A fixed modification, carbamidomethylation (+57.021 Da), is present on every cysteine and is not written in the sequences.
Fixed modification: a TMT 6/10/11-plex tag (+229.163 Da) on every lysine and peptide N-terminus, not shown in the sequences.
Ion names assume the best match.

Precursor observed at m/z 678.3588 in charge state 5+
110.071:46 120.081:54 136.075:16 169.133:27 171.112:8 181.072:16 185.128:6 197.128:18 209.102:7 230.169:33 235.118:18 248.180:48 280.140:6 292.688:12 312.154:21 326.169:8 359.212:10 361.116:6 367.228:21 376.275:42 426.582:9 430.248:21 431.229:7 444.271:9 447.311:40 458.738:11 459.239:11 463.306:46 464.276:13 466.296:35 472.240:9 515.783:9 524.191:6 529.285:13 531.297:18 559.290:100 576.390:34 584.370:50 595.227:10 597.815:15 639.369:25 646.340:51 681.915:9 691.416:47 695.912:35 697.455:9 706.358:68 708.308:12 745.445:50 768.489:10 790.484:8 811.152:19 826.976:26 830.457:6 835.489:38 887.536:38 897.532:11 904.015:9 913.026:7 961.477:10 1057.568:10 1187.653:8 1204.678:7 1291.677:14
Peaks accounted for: 110.071 immonium H, 120.081 immonium F, 171.112 int(GI), 185.128 int(AI), 209.102 int(HA), 230.169 tag ion, 235.118 int(PH), 292.688 y3++, 359.212 b1, 361.116 int(CEA), 376.275 y1, 430.248 b2, 431.229 y9+++, 447.311 y2, 524.191 int(PHCE), 529.285 y7++, 531.297 a3, 559.290 b3, 584.370 y3, 595.227 int(PHCEA), 597.815 y8++, 646.340 y9++, 697.455 y4, 706.358 b4, 708.308 int(PHCEAI), 768.489 y5, 830.457 y13++, 897.532 y6, 961.477 b7, 1057.568 y7, 1291.677 y9
Proposed peptides:
  EAEFPTGIM(+15.99)LEQHAIAIPHCEAIHAK, probability 99%
Modifications: oxidation on M9
Elemental formula: C145[13C]8H241N37[15N]2O43S2
Calculated monoisotopic mass: 3386.7521 Da
Error: +1.6 ppm
Share of listed intensity explained: 51%
Bonds covered: 15 of 25
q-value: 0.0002

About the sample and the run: The protease used was trypsin.